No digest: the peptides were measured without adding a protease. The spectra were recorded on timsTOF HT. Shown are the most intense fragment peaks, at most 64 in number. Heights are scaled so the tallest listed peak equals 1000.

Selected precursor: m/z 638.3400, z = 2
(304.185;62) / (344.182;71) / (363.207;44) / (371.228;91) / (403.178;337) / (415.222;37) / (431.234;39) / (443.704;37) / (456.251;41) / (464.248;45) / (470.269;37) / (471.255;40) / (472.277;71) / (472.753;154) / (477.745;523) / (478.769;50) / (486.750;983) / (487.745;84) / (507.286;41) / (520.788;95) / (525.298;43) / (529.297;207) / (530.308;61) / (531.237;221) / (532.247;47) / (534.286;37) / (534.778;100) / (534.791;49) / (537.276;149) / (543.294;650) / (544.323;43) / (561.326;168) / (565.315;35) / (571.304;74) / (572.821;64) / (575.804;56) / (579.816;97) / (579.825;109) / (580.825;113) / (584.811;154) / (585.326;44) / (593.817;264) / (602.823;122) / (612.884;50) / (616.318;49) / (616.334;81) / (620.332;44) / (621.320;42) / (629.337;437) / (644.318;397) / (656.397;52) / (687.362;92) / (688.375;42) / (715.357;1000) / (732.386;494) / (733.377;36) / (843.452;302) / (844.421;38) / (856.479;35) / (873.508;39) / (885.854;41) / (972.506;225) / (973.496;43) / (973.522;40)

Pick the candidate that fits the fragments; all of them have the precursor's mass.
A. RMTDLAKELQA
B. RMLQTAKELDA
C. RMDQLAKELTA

Which one? C, RMDQLAKELTA. Matched b and y ions stand at 1 for A, 2 for B and 12 for C.

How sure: 99%
What each peak is:
304.185 y3
344.182 internal ELT
371.228 internal KEL
403.178 b3
415.222 y4-H2O
472.277 internal KELT
477.745 b8-H2O++
486.750 b8++
531.237 b4
534.286 b9-H2O++
534.778 b9-NH3++
534.791 b9-H2O++ isotope
543.294 b9++
561.326 y5
584.811 b10-H2O++
593.817 b10++
629.337 precursor-H2O++
644.318 b5
687.362 a6
715.357 b6
843.452 b7
856.479 y8-NH3
873.508 y8
972.506 b8